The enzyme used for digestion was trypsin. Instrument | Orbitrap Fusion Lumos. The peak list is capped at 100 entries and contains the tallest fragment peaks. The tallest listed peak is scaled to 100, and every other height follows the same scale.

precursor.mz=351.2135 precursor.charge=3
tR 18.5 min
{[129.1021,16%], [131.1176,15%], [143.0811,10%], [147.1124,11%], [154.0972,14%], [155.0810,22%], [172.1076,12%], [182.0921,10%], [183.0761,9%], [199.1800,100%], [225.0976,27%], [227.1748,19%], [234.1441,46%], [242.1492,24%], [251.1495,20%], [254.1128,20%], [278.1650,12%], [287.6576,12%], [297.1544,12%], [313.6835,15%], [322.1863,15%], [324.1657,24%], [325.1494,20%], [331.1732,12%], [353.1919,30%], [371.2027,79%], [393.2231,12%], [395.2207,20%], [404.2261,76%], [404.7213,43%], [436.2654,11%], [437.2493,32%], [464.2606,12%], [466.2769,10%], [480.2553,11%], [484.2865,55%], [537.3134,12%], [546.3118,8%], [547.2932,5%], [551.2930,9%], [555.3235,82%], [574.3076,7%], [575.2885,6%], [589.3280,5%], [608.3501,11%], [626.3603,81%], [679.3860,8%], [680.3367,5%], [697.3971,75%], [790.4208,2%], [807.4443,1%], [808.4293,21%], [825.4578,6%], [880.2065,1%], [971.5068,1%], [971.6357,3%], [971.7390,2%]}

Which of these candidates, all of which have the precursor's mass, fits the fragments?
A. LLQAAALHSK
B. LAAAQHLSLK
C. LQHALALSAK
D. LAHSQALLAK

Which one? A, LLQAAALHSK.

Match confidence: confident
Marked peaks: 129.10 (y1-H2O), 143.08 (internal-AA), 147.11 (y1), 199.18 (a2), 225.10 (internal-HS), 227.17 (b2), 234.14 (y2), 242.15 (internal-LQ), 251.15 (internal-LH), 278.17 (y5 2+), 313.68 (y6 2+), 322.19 (internal-ALH), 353.19 (y3-H2O), 371.20 (y3), 393.22 (internal-AALH), 404.23 (y8-H2O 2+), 404.72 (y8-NH3 2+), 466.28 (y4-H2O), 484.29 (y4), 537.31 (y5-H2O), 555.32 (y5), 608.35 (y6-H2O), 626.36 (y6), 679.39 (y7-H2O), 697.40 (y7), 807.44 (y8-H2O), 808.43 (y8-NH3), 825.46 (y8)